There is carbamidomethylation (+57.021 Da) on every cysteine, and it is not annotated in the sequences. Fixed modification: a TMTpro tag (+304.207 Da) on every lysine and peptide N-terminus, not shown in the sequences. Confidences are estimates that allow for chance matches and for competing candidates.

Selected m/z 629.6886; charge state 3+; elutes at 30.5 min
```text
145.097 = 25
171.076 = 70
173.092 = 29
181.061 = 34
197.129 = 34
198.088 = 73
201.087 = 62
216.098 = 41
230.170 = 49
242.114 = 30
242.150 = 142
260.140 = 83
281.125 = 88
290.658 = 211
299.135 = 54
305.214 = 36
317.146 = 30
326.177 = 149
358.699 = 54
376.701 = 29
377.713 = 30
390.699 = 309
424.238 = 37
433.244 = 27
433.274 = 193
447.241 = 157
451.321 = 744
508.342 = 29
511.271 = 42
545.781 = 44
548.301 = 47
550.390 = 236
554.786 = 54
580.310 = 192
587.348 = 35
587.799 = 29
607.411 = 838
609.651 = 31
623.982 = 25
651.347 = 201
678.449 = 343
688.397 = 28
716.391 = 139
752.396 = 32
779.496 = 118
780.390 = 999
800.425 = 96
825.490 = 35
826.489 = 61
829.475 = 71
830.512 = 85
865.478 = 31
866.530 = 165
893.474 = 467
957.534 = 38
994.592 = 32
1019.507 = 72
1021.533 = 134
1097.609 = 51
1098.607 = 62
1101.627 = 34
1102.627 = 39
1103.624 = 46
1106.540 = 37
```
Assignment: QM[Oxidation]AEIQSTAGVK (confidence 0.99)
Chemical formula: C68[13C]14H141N17[15N]4O26S
Mass error: +0.6 ppm
Matched intensity: 70%
Protein match: Neurexin-1 (Nrxn1, Q9CS84)
Location: 665-676
Observed mass: 1886.044 Da
Annotated peaks:
145.097 → int. TA-CO
173.092 → int. TA
198.088 → int. QS-H2O
201.087 → int. AE
216.098 → int. QS
242.150 → int. IQ
299.135 → int. QST-H2O
305.214 → tag ion
317.146 → int. QST
433.274 → b1
451.321 → y1
550.390 → y2
580.310 → b2
587.348 → b3-CH4SO
607.411 → y3
651.347 → b3
678.449 → y4
716.391 → b4-CH4SO
752.396 → a4
779.496 → y5
780.390 → b4
829.475 → b5-CH4SO
865.478 → a5
866.530 → y6
893.474 → b5
957.534 → b6-CH4SO
994.592 → y7
1021.533 → b6

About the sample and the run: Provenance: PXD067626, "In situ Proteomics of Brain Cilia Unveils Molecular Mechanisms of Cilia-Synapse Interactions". The biological material was derived from Mus musculus. Peptides were generated by digestion with trypsin. Fragmented by HCD.